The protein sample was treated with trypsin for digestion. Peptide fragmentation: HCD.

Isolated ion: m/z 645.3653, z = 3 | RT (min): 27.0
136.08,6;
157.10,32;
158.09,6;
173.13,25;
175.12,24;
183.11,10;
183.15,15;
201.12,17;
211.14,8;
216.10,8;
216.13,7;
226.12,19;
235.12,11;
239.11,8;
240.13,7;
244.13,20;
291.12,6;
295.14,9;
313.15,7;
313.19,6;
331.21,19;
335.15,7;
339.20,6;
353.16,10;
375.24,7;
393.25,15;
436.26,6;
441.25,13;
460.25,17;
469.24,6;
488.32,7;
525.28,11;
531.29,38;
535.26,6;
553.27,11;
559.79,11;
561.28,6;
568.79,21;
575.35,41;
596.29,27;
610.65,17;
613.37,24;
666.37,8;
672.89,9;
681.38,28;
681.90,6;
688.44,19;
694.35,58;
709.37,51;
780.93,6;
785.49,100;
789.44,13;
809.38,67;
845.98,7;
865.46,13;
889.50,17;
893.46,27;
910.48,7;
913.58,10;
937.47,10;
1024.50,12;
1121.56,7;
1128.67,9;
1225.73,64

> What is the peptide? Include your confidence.
[Carbamyl]-LSINTHPSQKPLSITVR (almost certain)

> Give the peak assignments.
b1 = 157.10; y1-NH3 = 158.09; internal SI-CO = 173.13; y1 = 175.12; internal SI-H2O = 183.11; internal PL-CO = 183.15; internal SI = 201.12; internal PL = 211.14; internal NT = 216.10; a2 = 216.13; b2-H2O = 226.12; internal HP = 235.12; internal TH = 239.11; b2 = 244.13; internal PSQ-H2O = 295.14; internal PSQ = 313.15; internal NTH-H2O = 335.15; b3-H2O = 339.20; internal NTH = 353.16; y3 = 375.24; y7(2+) = 393.25; internal PSQK = 441.25; y4 = 488.32; y5 = 575.35; y11(2+) = 613.37; y12-H2O(2+) = 672.89; y12(2+) = 681.90; y6 = 688.44; b6 = 709.37; y14-NH3(2+) = 780.93; y7 = 785.49; y14(2+) = 789.44; y15(2+) = 845.98; a8 = 865.46; y16(2+) = 889.50; b8 = 893.46; y8 = 913.58; y10 = 1128.67; y11 = 1225.73

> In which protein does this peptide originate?
Complement C3 (C3, P01024), residues 409 to 425.

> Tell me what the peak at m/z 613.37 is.
For m/z 613.37, the assignment is y11(2+): the last 11 residues (PSQKPLSITVR), charge 2+.

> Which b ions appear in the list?
b1, b2, b6 and b8.